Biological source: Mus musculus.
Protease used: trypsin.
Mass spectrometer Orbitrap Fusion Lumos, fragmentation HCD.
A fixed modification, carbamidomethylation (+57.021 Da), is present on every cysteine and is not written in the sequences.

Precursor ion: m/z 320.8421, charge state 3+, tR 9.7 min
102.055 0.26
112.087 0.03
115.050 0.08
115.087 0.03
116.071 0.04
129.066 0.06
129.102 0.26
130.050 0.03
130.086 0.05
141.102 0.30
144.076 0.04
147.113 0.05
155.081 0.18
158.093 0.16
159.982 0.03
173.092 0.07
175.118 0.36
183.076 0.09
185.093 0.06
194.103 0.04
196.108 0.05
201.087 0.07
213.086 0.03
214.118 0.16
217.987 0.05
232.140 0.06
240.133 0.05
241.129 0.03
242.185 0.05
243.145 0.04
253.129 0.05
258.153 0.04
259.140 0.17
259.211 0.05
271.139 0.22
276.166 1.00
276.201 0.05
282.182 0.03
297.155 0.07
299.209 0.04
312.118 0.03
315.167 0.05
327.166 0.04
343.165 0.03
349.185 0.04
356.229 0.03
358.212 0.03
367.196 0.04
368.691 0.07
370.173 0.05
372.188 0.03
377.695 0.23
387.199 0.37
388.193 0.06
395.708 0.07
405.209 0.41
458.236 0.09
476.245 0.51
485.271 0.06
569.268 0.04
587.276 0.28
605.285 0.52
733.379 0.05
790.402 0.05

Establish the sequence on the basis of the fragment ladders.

With m/z 320.8421 and charge 3+, the precursor has a neutral mass of 959.504 Da.

y fragments, read from the C-terminus, starting with one water and one proton (19.018):
y1 175.118: +156.100 = R
y2 276.166: +101.048 = T
y3 405.209: +129.043 = E
y4 476.245: +71.036 = A
y5 605.285: +129.040 = E
Gap from the last y ion to MH+: 355.23 = a gap, not read here

In the b series, reading runs from the N-terminus and begins at a proton (1.007):
b(n) 356.229: +355.222 = a gap, not read here
b(n) 485.271: +129.042 = E

Sequence with mass gaps: (355.222 Da)EAETR.

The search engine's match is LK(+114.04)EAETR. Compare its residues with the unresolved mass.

Gap 355.222 -> LK(+114.04) (355.222)
Whole peptide: calculated 959.504 Da, measured 959.504.

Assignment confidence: almost certain
Fragment assignments:
m/z 102.06: imm. E
m/z 112.09: imm. R-NH3
m/z 158.09: y1-NH3
m/z 173.09: internal-EA-CO
m/z 175.12: y1
m/z 183.08: internal-EA-H2O
m/z 194.10: y3-H2O(2+)
m/z 201.09: internal-EA
m/z 258.15: y2-H2O
m/z 259.14: y2-NH3
m/z 276.17: y2
m/z 315.17: parent-NH3(3+)
m/z 356.23: b2
m/z 372.19: internal-K(+114.04)E
m/z 387.20: y3-H2O
m/z 405.21: y3
m/z 458.24: y4-H2O
m/z 476.25: y4
m/z 485.27: b3
m/z 587.28: y5-H2O
m/z 605.29: y5